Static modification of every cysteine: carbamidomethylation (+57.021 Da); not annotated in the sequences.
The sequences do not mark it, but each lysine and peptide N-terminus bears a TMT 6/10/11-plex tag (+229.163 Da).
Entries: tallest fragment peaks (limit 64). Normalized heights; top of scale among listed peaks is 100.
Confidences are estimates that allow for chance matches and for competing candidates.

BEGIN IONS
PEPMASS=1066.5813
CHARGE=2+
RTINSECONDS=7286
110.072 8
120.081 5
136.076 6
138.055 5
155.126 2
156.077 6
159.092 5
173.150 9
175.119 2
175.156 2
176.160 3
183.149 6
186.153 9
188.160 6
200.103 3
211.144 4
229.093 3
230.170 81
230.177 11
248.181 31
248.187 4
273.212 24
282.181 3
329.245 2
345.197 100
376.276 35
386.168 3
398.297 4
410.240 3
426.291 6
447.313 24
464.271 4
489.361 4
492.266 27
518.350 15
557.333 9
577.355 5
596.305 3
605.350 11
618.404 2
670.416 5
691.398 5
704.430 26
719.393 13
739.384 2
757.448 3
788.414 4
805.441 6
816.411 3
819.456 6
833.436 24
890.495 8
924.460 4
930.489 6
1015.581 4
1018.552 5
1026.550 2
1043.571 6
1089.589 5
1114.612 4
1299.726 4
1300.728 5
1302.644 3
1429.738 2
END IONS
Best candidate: N[Deamidated]FINNPLAQADWAAK, probability 0.99
Modifications: deamidation on N1 | Chemical formula: C92[13C]8H152N22[15N]2O27 | Share of listed intensity explained: 72% | Bonds covered: 14 of 14 | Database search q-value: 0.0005 | Source protein: Myosin-9 (MYH9, P35579) | Position in protein: 15-29 | Protein's organism: Homo sapiens | Residues whose order the peaks leave open: none
Identified fragments: {"376.276": "y1", "447.313": "y2", "518.350": "y3", "704.430": "y4", "819.456": "y5", "890.495": "y6", "1018.552": "y7", "1089.589": "y8", "1299.726": "y10", "345.197": "b1", "492.266": "b2", "605.350": "b3", "719.393": "b4", "833.436": "b5", "930.489": "b6", "1043.571": "b7", "1114.612": "b8", "816.411": "b5-NH3", "1026.550": "b7-NH3", "464.271": "a2", "577.355": "a3", "691.398": "a4", "805.441": "a5", "1015.581": "a7", "183.149": "int. PL-CO", "200.103": "int. AQ", "211.144": "int. PL", "229.093": "int. NN", "282.181": "int. PLA", "386.168": "int. AQAD", "410.240": "int. PLAQ", "596.305": "int. PLAQAD", "120.081": "immonium F", "159.092": "immonium W", "230.170": "tag ion", "1300.728": "y10 isotope"}

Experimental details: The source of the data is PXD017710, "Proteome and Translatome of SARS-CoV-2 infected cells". Species of origin: Homo sapiens. The sample: run type: fraction series; material: cells; fraction: 6. The proteins underwent trypsin digestion. Instrument = Q Exactive HF; fragmentation = HCD.